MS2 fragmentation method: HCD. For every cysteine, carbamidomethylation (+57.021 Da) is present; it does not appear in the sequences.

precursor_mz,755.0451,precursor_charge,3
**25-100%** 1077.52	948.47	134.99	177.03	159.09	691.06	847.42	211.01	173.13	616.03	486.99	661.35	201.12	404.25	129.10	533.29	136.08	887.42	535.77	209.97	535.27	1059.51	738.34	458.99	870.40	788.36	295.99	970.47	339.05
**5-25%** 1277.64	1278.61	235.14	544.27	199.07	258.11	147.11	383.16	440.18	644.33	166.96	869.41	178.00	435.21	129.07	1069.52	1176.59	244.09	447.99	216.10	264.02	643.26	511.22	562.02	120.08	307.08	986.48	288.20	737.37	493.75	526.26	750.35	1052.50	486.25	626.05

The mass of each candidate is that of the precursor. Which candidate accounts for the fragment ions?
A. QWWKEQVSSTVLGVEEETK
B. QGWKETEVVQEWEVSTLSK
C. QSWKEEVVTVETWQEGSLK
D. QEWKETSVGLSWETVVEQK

C, QSWKEEVVTVETWQEGSLK.

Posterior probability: 99%
Matched peaks:
129.10  y1-H2O+
147.11  y1+
159.09  immonium W
173.13  internal VT-CO
199.07  b2-NH3+
201.12  internal VT
216.10  b2+
258.11  internal QE
404.25  y4+
435.21  b7-H2O++
486.25  internal KEEV
493.75  b8++
533.29  y5+
535.27  b9-H2O++
535.77  b9-NH3++
544.27  b9++
644.33  y6-NH3+
661.35  y6+
788.36  b6+
847.42  y7+
869.41  b7-H2O+
870.40  b7-NH3+
887.42  b7+
948.47  y8+
986.48  b8+
1059.51  y9-H2O+
1069.52  b9-H2O+
1077.52  y9+
1176.59  y10+
1277.64  y11+